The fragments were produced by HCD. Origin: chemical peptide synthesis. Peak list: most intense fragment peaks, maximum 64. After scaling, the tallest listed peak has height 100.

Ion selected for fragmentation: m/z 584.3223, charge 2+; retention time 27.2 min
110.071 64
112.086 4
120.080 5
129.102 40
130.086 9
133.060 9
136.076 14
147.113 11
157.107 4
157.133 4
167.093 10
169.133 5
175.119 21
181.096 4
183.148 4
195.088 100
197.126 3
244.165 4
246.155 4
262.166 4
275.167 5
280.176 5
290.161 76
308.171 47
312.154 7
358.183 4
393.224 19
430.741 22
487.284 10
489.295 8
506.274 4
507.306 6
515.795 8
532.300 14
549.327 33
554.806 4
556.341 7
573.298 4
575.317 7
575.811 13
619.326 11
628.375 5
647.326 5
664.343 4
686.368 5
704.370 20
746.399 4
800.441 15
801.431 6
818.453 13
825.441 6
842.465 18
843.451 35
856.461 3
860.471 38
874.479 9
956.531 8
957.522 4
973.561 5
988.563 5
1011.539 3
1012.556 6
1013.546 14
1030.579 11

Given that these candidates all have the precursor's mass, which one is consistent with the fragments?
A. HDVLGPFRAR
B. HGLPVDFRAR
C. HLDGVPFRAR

Best fit: B
Matched b and y fragment ions: 6 for A, 13 for B and 6 for C.

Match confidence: 0.99
Peak identities: {"195.09": "b2+", "290.16": "b3-H2O+", "110.07": "imm H", "308.17": "b3+", "860.47": "y7+", "843.45": "y7-NH3+", "549.33": "y4+", "430.74": "y7++", "175.12": "y1+", "842.47": "y7-H2O+", "1013.55": "y9-NH3+", "532.30": "y4-NH3+", "575.81": "p-NH3++", "1030.58": "y9+", "619.33": "b6+", "487.28": "y8++", "167.09": "a2+", "515.80": "y9++", "956.53": "y8-NH3+", "312.15": "internal PVD", "575.32": "p-H2O++", "1012.56": "y9-H2O+", "973.56": "y8+", "280.18": "a3+", "120.08": "imm F", "647.33": "y5-NH3+", "664.34": "y5+", "157.11": "y1-H2O+", "246.16": "y2+", "112.09": "imm R-NH3", "746.40": "y6-NH3+"}